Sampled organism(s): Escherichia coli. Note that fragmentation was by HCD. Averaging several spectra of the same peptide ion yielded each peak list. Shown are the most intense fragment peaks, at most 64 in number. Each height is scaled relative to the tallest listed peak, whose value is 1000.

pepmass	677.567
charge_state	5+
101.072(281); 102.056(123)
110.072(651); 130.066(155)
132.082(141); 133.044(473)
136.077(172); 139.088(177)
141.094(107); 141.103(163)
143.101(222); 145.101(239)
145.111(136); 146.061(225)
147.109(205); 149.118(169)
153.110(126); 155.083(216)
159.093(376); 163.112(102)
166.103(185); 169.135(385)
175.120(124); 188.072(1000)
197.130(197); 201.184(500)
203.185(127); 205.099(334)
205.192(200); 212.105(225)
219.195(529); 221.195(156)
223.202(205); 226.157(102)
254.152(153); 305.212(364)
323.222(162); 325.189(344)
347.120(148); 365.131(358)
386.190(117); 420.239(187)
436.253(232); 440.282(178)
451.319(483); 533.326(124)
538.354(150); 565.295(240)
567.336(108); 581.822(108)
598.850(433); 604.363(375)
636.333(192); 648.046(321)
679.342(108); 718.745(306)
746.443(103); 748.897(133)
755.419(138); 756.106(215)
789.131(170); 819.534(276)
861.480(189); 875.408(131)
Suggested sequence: [+304.2054]-MEAAGK[+304.2054]PTDK[+304.2054]PNLVC[+57.0215]GPVQIC[+57.0215]W, confident, 99%
Molecular formula: C128[13C]21H243N38[15N]3O41S3
Explained intensity: 34%
Order taken from the database: A4-K6, P7-D9, P11-L13, C15-G16, P17-I20
Interpreted peaks: 101.072 Imm-Q, 102.056 Imm-E, 133.044 Imm-C(cam), 159.093 Imm-W, 205.099 y1, 254.152 internal GPV, 305.212 intact tag, 325.189 internal PNL, 347.120 y2-H2O, 365.131 y2, 436.253 b1, 565.295 b2, 598.850 b6++, 636.333 b3, 648.046 b10+++, 746.443 internal K[+304.2054]PTD, 755.419 b9++, 756.106 b13+++, 789.131 b14+++, 861.480 b16+++